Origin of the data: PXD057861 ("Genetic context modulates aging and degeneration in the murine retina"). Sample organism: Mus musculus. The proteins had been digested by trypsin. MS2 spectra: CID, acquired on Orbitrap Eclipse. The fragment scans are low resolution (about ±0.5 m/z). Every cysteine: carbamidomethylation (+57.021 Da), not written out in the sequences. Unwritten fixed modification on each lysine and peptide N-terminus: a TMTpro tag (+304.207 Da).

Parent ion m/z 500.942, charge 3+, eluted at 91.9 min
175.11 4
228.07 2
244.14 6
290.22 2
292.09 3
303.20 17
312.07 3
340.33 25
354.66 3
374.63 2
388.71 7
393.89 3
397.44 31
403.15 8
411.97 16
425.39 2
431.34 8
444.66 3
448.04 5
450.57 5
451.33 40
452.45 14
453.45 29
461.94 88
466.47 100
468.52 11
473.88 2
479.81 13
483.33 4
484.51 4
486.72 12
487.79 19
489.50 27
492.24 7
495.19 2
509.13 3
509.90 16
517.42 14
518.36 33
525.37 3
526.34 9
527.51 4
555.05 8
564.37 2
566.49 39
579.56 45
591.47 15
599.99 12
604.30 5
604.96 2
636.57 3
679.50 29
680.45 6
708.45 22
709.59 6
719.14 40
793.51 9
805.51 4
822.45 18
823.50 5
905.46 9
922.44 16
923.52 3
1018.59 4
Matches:
- FNLNELYQR, probability 0.99
Modifications: only the fixed ones
Chemical formula: C62[13C]7H106N16[15N]2O19
Monoisotopic mass: 1499.8057 Da
Backbone bonds with an ion: 8 of 8
Protein match: Thioredoxin-related transmembrane protein 2 (Tmx2, Q9D710)
Position in protein: 255-263
Protein's organism: Mus musculus
Specificity: one end was not made by the enzyme
Stretches of unproven order: none
Matched peaks:
175.11: y1
290.22: y4++
303.20: y2
340.33: b3++
397.44: b4++
411.97: y6++
461.94: b5++
466.47: y3
468.52: y7++
495.19: parent-H2O+++
518.36: b6++
525.37: y8++
566.49: b2
579.56: y4
599.99: b7++
679.50: b3
680.45: b3 13C
708.45: y5
709.59: y5 13C
793.51: b4
822.45: y6
823.50: y6 13C
922.44: b5
923.52: b5 13C